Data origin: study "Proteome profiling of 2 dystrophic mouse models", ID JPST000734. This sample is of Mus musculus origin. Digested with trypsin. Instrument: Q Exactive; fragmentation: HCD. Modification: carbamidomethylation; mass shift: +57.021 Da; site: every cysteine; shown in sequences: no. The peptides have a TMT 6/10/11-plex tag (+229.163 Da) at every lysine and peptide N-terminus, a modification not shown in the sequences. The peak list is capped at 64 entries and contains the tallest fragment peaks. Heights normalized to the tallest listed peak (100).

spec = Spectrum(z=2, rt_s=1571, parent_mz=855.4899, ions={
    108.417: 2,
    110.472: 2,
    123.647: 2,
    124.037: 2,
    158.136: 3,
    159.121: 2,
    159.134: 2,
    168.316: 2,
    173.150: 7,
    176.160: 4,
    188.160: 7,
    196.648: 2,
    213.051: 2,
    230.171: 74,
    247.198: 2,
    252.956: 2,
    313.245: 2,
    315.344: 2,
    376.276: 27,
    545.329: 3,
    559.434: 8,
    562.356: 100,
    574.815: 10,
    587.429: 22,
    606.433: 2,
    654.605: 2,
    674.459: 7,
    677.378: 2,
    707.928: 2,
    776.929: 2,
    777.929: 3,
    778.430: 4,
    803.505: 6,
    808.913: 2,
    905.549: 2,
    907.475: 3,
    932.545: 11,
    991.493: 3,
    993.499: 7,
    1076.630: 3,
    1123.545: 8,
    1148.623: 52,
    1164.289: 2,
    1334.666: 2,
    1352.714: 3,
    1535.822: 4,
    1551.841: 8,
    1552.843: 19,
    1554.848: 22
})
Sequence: KSEETDWK
How sure: confident
Mods: only the fixed ones
Elemental formula: C68[13C]12H127N14[15N]3O23
Calculated monoisotopic mass: 1708.9604 Da
Mass error: +2.8 ppm
Explained intensity: 71%
Bonds covered: 7 of 7
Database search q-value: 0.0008
Source protein: Titin (Ttn, A2ASS6)
Protein positions: 27913-27920
Protein's organism: Mus musculus
Neutral mass: 1708.965 Da
Residues the ladder does not order: none
Assignments: 230.17 (tag ion) | 376.28 (y1) | 545.33 (y2-NH3) | 559.43 (a1) | 562.36 (y2) | 574.82 (b6++) | 587.43 (b1) | 674.46 (b2) | 677.38 (y3) | 778.43 (y4) | 803.51 (b3) | 907.48 (y5) | 932.55 (b4) | 1123.55 (y7) | 1148.62 (b6)